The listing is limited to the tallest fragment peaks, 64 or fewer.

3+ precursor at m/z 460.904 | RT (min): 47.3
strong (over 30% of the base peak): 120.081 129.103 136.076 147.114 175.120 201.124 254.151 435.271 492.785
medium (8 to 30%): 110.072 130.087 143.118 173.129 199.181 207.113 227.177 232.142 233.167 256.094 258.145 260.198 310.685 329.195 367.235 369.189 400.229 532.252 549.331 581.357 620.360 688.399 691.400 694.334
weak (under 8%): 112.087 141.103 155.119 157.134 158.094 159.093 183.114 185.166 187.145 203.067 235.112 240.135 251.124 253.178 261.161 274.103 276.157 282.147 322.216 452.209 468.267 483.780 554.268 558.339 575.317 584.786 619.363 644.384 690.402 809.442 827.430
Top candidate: RPDYIS[Dehydrated]IFMEK (more likely than not)
Peak assignments: 120.081 [imm F], 129.103 [y1-H2O], 136.076 [imm Y], 147.114 [y1], 369.189 [b3], 532.252 [b4], 130.087 [y1-NH3], 258.145 [y2-H2O], 112.087 [imm R-NH3], 554.268 [y4], 276.157 [y2], 809.442 [b7-H2O]

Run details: Digestion: trypsin. Fragmentation technique: HCD.